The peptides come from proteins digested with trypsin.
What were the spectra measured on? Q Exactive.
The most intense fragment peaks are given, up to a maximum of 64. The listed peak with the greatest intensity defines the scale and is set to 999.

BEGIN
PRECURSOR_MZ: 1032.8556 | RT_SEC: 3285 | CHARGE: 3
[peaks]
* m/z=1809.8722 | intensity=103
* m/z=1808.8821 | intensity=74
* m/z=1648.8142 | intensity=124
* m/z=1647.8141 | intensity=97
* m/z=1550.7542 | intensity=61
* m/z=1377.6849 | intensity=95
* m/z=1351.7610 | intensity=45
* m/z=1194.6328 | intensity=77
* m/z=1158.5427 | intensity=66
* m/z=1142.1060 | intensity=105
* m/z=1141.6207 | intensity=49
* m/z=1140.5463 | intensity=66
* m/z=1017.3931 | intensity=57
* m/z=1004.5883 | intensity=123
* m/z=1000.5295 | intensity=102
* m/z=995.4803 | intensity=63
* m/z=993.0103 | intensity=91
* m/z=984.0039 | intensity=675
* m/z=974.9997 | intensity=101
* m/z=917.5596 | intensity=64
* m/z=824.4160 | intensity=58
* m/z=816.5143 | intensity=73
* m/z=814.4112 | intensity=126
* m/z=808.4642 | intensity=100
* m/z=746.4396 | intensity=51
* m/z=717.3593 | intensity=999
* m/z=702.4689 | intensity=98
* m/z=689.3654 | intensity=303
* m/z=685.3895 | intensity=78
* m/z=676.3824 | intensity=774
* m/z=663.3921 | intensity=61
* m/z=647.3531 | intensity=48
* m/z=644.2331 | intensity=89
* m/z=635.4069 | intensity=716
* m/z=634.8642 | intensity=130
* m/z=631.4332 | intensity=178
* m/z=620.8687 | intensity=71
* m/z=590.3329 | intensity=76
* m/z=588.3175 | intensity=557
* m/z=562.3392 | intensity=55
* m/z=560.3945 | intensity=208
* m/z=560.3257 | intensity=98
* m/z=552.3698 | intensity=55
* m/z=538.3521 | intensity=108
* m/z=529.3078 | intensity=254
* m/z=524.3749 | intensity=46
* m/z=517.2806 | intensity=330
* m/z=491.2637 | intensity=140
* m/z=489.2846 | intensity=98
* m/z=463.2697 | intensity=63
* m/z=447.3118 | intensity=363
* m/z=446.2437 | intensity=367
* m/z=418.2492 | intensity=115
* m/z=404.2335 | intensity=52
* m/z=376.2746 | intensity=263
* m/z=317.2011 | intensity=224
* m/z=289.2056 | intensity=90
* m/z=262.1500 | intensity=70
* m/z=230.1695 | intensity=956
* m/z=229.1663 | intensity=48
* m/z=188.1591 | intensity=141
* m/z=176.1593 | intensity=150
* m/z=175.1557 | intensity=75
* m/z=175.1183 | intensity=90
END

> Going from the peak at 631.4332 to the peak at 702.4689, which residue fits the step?
The gap amounts to 71.0357; the matching residue is alanine (A) at residue mass 71.0371.

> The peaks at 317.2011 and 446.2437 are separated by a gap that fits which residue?
gap=129.0426; residue=glutamate (E); residue mass=129.0426

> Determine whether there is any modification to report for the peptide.
Affirmative: a TMT 6/10/11-plex tag on the N-terminus, a TMT 6/10/11-plex tag on K8, phosphorylation on T9, carbamidomethylation on C14 and a TMT 6/10/11-plex tag on K23.

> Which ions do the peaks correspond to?
230.1695 -> intact tag, 289.2056 -> a1, 317.2011 -> b1, 376.2746 -> y1, 418.2492 -> a2, 446.2437 -> b2, 447.3118 -> y2, 489.2846 -> a3, 517.2806 -> b3, 552.3698 -> int PPK(+229.16), 560.3257 -> a4, 560.3945 -> y3, 588.3175 -> b4, 631.4332 -> y4, 634.8642 -> b8++, 644.2331 -> int PPSSC(+57.02)D, 676.3824 -> b9-H3PO4++, 689.3654 -> a5, 702.4689 -> y5, 717.3593 -> b5, 814.4112 -> b6, 816.5143 -> y6, 824.4160 -> y14++, 917.5596 -> y7, 1004.5883 -> y8, 1141.6207 -> y18-H3PO4++, 1351.7610 -> b9-H3PO4, 1550.7542 -> y13, 1647.8141 -> y14, 1648.8142 -> y14 M+1

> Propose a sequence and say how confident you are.
(+229.16)-SEAAEPPK(+229.16)T(+79.97)PPSSC(+57.02)DSTNAAIAK(+229.16) [99%]

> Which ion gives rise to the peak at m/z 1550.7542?
Ion y13 is the peak at m/z 1550.7542: the last 13 residues (PSSCDSTNAAIAK), charge 1+.

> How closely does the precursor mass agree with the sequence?
The theoretical m/z is 1032.8558, which gives an error of -0.2 ppm.